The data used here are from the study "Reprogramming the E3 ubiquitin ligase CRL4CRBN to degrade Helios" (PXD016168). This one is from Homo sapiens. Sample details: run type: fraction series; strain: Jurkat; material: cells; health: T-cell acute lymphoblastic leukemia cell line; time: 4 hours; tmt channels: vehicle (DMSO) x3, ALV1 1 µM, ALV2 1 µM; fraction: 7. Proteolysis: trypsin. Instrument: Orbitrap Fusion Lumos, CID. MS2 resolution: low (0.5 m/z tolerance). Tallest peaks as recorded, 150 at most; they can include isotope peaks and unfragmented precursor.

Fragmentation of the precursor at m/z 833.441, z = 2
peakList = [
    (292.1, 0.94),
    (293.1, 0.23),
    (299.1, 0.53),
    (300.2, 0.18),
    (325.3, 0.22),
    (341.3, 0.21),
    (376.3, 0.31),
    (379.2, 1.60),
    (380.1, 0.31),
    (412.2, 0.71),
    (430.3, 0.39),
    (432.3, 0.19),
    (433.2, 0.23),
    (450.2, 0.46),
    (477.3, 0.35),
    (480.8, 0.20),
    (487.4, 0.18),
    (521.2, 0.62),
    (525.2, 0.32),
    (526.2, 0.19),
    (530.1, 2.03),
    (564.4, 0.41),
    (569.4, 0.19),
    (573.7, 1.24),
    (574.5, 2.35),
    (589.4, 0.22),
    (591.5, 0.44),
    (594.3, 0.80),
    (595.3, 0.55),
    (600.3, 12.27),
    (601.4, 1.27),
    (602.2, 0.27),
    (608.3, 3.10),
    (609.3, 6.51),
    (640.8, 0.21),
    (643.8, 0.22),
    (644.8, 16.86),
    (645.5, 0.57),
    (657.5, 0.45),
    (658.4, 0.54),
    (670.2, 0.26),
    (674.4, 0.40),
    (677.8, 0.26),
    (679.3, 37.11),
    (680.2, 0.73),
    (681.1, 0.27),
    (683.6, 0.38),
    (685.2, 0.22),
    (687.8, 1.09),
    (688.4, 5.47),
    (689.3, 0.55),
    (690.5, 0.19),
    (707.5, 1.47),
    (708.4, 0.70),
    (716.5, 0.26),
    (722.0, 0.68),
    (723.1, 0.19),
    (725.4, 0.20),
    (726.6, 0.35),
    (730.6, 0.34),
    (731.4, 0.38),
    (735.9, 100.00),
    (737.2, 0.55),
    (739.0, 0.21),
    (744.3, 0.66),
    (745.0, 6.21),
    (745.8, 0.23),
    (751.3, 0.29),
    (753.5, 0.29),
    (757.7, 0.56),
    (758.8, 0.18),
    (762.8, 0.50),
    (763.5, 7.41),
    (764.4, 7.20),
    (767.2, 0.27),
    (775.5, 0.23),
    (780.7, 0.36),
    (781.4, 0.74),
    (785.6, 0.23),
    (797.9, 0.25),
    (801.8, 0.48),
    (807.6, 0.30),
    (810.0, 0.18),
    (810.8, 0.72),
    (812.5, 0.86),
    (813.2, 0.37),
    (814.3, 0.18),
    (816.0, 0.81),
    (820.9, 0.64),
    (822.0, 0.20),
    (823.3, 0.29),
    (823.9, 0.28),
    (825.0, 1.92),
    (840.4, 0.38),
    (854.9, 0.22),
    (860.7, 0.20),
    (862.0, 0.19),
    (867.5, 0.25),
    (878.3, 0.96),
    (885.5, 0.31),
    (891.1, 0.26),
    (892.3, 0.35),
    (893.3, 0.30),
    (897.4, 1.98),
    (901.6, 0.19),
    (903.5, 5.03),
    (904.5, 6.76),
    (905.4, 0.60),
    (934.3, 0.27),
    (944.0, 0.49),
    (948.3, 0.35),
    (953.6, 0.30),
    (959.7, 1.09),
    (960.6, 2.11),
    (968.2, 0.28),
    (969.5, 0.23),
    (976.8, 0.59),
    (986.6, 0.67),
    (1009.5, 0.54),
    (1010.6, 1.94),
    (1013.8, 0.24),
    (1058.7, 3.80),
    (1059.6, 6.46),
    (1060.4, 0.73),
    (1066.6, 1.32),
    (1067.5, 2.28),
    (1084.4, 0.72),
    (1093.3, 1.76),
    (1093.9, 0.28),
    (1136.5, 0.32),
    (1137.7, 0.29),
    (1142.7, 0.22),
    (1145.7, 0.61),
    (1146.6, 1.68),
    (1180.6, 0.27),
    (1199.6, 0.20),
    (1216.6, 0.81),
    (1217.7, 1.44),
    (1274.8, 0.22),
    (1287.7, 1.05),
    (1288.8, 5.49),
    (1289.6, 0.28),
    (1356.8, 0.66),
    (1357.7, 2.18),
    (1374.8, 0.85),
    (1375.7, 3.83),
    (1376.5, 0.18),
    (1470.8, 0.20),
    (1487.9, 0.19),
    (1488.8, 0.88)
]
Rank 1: [TMT6plex]-ADALYPVVSAASIC[Carbamidomethyl] (90%)
Molecular formula: C71[13C]4H121N16[15N]O23S
Calculated mass: 1664.8646 Da
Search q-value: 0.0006
From protein: Ribonuclease H2 subunit A (RNASEH2A, O75792)
Location: 168-181
Species: Homo sapiens
Neutral mass: 1664.867 Da
Order taken from the database: A1-L4, P6-V8, S9-C14
Ions assigned: 600.3 is b4 | 601.4 is b4 iso1 | 608.3 is y6 | 763.5 is b5 | 903.5 is y9 | 1058.7 is b8 | 1357.7 is b12-NH3